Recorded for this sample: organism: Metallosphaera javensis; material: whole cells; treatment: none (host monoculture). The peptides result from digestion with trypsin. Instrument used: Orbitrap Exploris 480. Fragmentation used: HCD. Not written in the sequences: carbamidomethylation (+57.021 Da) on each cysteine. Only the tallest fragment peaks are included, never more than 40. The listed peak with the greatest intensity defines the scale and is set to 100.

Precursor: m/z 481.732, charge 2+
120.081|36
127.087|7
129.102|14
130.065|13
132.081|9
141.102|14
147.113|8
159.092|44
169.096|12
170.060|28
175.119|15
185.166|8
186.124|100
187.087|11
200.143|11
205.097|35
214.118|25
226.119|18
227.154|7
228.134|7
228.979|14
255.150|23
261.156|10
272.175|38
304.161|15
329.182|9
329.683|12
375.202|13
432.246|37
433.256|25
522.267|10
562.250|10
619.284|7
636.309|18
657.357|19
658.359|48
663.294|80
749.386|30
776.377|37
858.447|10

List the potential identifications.
- WLTEEER [0.99]

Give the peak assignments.
mz,ion
159.092,imm W
175.119,y1
272.175,a2
304.161,y2
562.250,y4
663.294,y5
776.377,y6